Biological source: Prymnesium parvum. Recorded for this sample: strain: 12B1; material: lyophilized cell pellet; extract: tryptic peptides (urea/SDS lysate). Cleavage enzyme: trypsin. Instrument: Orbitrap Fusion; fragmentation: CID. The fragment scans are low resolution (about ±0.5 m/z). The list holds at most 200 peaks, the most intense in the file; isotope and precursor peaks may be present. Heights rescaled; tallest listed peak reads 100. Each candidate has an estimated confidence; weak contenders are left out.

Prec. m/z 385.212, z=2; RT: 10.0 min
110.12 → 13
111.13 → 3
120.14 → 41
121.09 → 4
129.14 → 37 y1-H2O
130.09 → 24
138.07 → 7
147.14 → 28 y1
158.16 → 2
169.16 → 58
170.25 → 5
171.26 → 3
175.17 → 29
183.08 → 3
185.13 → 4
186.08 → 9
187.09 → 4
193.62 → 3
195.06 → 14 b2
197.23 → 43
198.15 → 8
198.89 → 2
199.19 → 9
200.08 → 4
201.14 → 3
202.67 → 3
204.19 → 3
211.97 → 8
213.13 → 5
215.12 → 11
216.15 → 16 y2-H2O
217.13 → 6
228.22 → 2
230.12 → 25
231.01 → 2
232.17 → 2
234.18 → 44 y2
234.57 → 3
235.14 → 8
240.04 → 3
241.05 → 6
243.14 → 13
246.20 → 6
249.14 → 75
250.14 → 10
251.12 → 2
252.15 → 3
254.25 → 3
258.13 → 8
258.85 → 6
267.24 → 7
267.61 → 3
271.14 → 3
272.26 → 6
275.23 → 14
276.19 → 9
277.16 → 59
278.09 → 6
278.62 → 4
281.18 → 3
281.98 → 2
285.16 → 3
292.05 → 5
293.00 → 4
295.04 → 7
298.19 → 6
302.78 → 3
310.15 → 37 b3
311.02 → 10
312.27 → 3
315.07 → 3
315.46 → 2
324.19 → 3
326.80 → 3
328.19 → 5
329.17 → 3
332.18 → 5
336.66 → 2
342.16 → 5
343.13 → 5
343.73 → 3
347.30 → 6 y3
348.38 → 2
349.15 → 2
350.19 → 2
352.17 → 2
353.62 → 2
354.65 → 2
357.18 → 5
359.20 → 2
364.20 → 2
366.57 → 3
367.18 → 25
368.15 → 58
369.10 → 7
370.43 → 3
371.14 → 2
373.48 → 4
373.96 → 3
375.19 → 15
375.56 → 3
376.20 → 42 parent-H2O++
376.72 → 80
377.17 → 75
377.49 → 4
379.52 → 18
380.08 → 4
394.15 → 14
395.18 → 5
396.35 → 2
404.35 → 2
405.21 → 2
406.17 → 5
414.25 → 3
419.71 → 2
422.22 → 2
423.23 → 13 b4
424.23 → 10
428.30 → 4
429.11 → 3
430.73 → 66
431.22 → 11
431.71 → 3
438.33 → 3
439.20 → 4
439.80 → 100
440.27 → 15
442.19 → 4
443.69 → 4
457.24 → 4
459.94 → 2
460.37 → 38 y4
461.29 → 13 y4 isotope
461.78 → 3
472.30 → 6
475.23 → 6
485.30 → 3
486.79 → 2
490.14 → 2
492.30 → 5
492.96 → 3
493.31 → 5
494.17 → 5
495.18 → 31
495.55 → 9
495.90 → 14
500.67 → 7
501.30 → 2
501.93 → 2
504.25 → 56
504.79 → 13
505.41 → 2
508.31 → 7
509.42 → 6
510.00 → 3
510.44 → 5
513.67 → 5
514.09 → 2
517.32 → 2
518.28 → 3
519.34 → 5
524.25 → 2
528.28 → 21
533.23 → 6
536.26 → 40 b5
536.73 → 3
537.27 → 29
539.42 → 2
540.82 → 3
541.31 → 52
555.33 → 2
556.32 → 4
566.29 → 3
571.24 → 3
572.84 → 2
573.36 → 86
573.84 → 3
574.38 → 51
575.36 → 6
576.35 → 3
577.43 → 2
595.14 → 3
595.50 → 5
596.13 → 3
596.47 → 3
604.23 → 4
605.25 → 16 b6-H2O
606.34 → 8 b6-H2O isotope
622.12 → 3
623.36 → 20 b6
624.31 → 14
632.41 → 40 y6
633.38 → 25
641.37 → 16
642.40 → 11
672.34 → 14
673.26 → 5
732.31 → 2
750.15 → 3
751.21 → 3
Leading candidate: HGDILSK (confidence 0.99)
Elemental formula: C33H56N10O11; Intensity explained: 18%; Bond coverage: 6 of 6; Source protein: Isocitrate dehydrogenase (NADP(+)) (AB1Y20_004663, A0AB34IZW7); Location: 295-301; Taxon: Prymnesium parvum